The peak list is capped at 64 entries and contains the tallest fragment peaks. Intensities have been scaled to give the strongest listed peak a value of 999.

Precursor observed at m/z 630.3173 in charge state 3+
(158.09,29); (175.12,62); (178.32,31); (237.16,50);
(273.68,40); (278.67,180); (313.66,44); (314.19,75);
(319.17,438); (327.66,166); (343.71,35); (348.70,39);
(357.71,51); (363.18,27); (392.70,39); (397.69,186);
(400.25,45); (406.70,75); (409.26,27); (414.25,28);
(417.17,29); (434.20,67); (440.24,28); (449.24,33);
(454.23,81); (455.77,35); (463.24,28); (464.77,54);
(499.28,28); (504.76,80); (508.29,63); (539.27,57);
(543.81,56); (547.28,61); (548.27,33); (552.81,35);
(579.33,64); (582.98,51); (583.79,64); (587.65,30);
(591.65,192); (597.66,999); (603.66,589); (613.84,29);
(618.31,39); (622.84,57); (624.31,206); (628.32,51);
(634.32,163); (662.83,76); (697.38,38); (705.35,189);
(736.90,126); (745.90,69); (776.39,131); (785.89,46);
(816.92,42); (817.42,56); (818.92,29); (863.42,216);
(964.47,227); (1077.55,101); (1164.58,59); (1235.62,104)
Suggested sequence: [TMT6plex]-SRT[Phospho]ASLTSAASIDGSR - 60%; alternatively [TMT6plex]-S[Phospho]RTASLTSAASIDGSR - 35%
Protein match: Protein NDRG2 (Ndrg2, Q9QYG0)
Residues: 328-343
Protein's organism: Mus musculus
Peak annotations (top candidate): 158.09 (y_1-NH3); 175.12 (y_1); 237.16 (b_2++); 278.67 (b_3-H3PO4++); 314.19 (b_4-H3PO4++); 319.17 (y_3); 327.66 (b_3++); 357.71 (b_5-H3PO4++); 363.18 (b_4++); 397.69 (b_5-H2O++); 406.70 (b_5++); 414.25 (b_6-H3PO4++); 417.17 (y_4-NH3); 434.20 (y_4); 454.23 (b_6-H2O++); 463.24 (b_6++); 464.77 (b_7-H3PO4++); 504.76 (b_7-H2O++); 508.29 (b_8-H3PO4++); 543.81 (b_9-H3PO4++); 547.28 (y_5); 548.27 (b_8-H2O++); 579.33 (b_10-H3PO4++); 583.79 (b_9-H2O++); 597.66 (precursor-H3PO4+++); 618.31 (y_13++); 622.84 (b_11-H3PO4++); 624.31 (precursor-H2O+++); 628.32 (b_10++); 634.32 (y_6); 662.83 (b_11-H2O++); 705.35 (y_7); 736.90 (b_13-H3PO4++); 776.39 (y_8); 785.89 (b_13++); 863.42 (y_9); 964.47 (y_10); 1077.55 (y_11); 1164.58 (y_12); 1235.62 (y_13)

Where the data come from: Taxon: Mus musculus. Sample details: strain: C57BL/6J; material: quadriceps muscle; extract: TiO2 phosphopeptide enrichment (acetyl-lysine flow-through); sex: female; mixed groups: young, aged, aged + Corylin, pooled reference. The proteins underwent trypsin digestion. Instrument used: Orbitrap Fusion Lumos.